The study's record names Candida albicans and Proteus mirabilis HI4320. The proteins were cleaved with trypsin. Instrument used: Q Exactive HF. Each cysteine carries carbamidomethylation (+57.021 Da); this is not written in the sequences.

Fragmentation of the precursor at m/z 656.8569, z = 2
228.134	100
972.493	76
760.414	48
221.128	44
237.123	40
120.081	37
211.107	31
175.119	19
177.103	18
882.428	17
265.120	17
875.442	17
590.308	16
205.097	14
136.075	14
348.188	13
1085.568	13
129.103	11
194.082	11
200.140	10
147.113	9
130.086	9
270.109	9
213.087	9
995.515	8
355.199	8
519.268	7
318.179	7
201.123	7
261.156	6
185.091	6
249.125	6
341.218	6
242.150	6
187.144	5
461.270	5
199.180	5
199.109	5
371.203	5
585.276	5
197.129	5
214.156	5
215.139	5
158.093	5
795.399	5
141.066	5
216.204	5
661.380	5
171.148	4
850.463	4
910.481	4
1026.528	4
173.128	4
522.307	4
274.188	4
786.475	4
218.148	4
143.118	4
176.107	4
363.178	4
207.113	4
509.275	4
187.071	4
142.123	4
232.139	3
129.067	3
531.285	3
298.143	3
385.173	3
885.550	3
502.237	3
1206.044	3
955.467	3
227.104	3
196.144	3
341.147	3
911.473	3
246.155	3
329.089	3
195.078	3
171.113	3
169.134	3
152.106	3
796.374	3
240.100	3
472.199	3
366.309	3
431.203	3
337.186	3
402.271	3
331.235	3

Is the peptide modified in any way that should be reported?
Yes. Mods: deamidation on N5.

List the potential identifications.
VQLPN[+0.9840]GLAMNVR (99%)

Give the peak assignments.
143.12 (GL-CO internal); 158.09 (y1-NH3+); 171.11 (GL internal); 175.12 (y1+); 185.09 (PN[+0.9840]-CO internal); 200.14 (a2+); 211.11 (b2-NH3+); 213.09 (PN[+0.9840] internal); 214.16 (QL-CO internal); 228.13 (b2+); 242.15 (QL internal); 270.11 (PN[+0.9840]G internal); 274.19 (y2+); 341.22 (b3+); 371.20 (y3-NH3+); 519.27 (y4+); 590.31 (y5+); 760.41 (y7+); 875.44 (y8+); 955.47 (y9-NH3+); 972.49 (y9+); 1085.57 (y10+)

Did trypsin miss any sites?
Zero missed sites.

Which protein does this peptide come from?
RNA chaperone ProQ (proQ, B4ETI7, Proteus mirabilis), residues 213 to 224.

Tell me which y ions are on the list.
y1, y2, y4, y5, y7, y8, y9 and y10.